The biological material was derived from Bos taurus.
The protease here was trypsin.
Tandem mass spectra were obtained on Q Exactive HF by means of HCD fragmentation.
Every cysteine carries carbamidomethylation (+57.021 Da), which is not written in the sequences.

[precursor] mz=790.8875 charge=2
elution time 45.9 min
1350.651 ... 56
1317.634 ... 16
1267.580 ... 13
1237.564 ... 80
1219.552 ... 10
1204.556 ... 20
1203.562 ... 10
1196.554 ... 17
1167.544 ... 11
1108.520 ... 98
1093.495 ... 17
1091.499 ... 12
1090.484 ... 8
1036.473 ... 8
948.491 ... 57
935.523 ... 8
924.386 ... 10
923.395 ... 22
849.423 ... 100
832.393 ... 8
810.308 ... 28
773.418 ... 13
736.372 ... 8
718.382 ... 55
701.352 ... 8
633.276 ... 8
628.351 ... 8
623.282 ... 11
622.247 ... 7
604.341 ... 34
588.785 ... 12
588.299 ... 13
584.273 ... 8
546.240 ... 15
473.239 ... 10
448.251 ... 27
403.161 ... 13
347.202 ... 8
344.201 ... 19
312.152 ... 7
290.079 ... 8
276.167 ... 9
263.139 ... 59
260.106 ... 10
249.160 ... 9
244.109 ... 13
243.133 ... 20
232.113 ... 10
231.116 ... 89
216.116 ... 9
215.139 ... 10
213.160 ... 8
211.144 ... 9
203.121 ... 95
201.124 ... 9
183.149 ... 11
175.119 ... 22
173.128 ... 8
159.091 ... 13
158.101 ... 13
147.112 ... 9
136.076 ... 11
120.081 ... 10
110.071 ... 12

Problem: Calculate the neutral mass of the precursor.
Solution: The neutral mass is 1579.760 Da, from (m/z − 1.00728) × 2.

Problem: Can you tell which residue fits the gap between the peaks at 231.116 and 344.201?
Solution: The separation is 113.085, consistent with leucine or isoleucine (L/I) at residue mass 113.084.

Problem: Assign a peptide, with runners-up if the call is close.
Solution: MVLECVMNGVTATR
Posterior probability: 99%

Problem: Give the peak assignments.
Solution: 175.119 (y1 +R), 276.167 (y2 +T), 347.202 (y3 +A), 448.251 (y4 +T), 604.341 (y6 +GV), 718.382 (y7 +N), 849.423 (y8 +M), 948.491 (y9 +V), 1108.520 (y10 +C), 1237.564 (y11 +E), 1350.651 (y12 +L), 231.116 (b2 +MV), 344.201 (b3 +L), 473.239 (b4 +E), 633.276 (b5 +C), 701.352 (y7-NH3), 832.393 (y8-NH3), 1091.499 (y10-NH3), 1219.552 (y11-H2O), 203.121 (a2), 173.128 (int(VT-CO)), 201.124 (int(VT)), 213.160 (int(VL)), 215.139 (int(LE-CO)), 232.113 (int(CV-CO)), 243.133 (int(LE)), 260.106 (int(CV)), 290.079 (int(EC)), 403.161 (int(LEC))
Further peaks fit a co-eluting peptide: GWDQGLLGMCEGEK/2 at m/z 790.34, with 147.112 (y1), 244.109 (b2), 622.247 (y5), 810.308 (y7), 923.395 (y8), 1036.473 (y9), 1093.495 (y10)